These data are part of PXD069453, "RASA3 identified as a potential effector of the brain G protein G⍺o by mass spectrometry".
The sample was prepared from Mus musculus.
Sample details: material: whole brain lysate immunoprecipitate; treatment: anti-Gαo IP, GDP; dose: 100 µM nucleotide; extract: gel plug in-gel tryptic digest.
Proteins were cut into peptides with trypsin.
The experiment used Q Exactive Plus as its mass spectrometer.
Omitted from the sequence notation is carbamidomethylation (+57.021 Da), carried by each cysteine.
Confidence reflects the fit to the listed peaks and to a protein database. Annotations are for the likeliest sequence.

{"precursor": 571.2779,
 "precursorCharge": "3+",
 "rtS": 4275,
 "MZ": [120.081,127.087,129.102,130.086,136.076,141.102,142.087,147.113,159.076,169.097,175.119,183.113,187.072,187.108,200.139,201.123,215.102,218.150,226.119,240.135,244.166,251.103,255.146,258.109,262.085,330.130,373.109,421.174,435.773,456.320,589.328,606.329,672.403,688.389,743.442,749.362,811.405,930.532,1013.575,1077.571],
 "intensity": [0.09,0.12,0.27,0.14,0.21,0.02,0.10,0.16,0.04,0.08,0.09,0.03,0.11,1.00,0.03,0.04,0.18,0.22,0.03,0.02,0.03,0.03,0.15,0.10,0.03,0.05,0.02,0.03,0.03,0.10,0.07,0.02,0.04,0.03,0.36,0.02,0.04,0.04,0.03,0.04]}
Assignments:
| m/z | ion |
|---|---|
| 129.102 | y1-H2O |
| 130.086 | y1-NH3 |
| 136.076 | imm(Y) |
| 147.113 | y1 |
| 159.076 | int DA-CO |
| 187.072 | int DA |
| 187.108 | a2 |
| 200.139 | y2-H2O |
| 201.123 | y2-NH3 |
| 215.102 | b2 |
| 218.150 | y2 |
| 258.109 | int DAA |
| 262.085 | int M[+15.9949]N |
| 330.130 | b3 |
| 421.174 | int DAAY |
| 589.328 | y5 |
| 688.389 | y6 |
| 749.362 | y13++ |
| 930.532 | y8 |
| 1077.571 | y9 |
Peptide call: DVDAAYM[+15.9949]NKVELEAK
Estimated confidence: moderate, 70%
Also possible: DVDSAYMNKVELEAK (very weak, 10%); DVDAAYM[+15.9949]NKVELQ[+0.9840]AK (very weak, 5%)
Another sequence also explains some of the peaks.